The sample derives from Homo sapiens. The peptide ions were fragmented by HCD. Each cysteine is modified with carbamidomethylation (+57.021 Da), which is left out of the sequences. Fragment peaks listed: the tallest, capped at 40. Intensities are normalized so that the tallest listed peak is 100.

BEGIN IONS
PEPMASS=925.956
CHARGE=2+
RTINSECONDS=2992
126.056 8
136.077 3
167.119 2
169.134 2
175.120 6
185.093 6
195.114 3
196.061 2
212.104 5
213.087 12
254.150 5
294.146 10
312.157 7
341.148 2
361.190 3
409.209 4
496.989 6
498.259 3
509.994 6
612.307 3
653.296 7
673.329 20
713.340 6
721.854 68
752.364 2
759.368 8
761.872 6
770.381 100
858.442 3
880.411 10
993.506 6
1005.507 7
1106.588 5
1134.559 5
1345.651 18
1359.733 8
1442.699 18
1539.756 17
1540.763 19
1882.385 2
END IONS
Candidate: DPVPPPNEFVFNHWR (high, 99%)
Theoretical neutral mass: 1849.8900 Da
From protein: Beta-1,3-galactosyltransferase 2 (B3GALT2, O43825)
Taxon: Homo sapiens
Neutral mass: 1849.897 Da
Order not shown by the fragments: D1-P2, P6-N7, H13-W14
Fragment matches:
y1 +R: 175.120
y3 +HW: 498.259
y4 +N: 612.307
y5 +F: 759.368
y6 +V: 858.442
y7 +F: 1005.507
y8 +E: 1134.559
y10 +PN: 1345.651
y10++: 673.329
y11 +P: 1442.699
y11++: 721.854
y12 +P: 1539.756
y12++: 770.381
b2 +DP: 213.087
b3 +V: 312.157
b4 +P: 409.209
y11-NH3++: 713.340
y12-NH3++: 761.872
b3-H2O: 294.146
a2: 185.093
int. PP-CO: 167.119
int. PP: 195.114
int. PN: 212.104
int. PNE: 341.148
int. VFN: 361.190
y12 iso1: 1540.763